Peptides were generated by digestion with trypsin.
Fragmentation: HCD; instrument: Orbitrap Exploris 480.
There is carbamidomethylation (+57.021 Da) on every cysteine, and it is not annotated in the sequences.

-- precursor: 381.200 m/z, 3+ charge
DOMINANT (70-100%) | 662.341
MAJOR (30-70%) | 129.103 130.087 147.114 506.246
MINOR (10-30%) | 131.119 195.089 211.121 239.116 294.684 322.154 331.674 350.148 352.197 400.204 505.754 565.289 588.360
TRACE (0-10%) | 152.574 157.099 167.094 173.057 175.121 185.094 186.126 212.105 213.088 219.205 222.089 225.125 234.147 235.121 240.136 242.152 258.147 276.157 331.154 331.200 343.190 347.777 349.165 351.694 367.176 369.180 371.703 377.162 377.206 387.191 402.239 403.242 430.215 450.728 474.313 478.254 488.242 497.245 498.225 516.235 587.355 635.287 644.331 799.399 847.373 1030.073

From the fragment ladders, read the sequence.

From precursor m/z 381.200 and charge 3+, the neutral mass comes to 1140.578 Da.

y series, reading in from the C-terminus, initial value water plus a proton (19.018):
y1 147.114: +128.096 = K
y2 276.157: +129.043 = E
y3 377.206: +101.049 = T
y4 478.254: +101.048 = T
y5 565.289: +87.035 = S
y6 662.341: +97.052 = P
y7 799.399: +137.058 = H
From the last y ion to the whole peptide (MH+): 342.19 = a mass that would fit R + W

Sequence with mass gaps: [342.19 Da]HPSTTEK.

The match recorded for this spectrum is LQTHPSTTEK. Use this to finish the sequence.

342.19 Da is LQT, whose residues add up to 342.190.
Total: 1140.578 Da calculated, 1140.578 Da from the precursor.

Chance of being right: 99%
Peak labels:
y1: 147.114
y2: 276.157
y3: 377.206
y4: 478.254
y5: 565.289
y6: 662.341
y6++: 331.674
y7: 799.399
y7++: 400.204
y8++: 450.728
b2: 242.152
y1-H2O: 129.103
y1-NH3: 130.087
y2-H2O: 258.147
y6-H2O: 644.331
y9-H2O++: 505.754
y9-NH3++: 506.246
b2-NH3: 225.125
internal PS-CO: 157.099
internal PS: 185.094
internal TH-CO: 211.121
internal HP: 235.121
internal TH: 239.116
internal HPS: 322.154
internal QTH-H2O: 349.165
internal QTH: 367.176
internal PSTT: 387.191
internal PSTTE: 516.235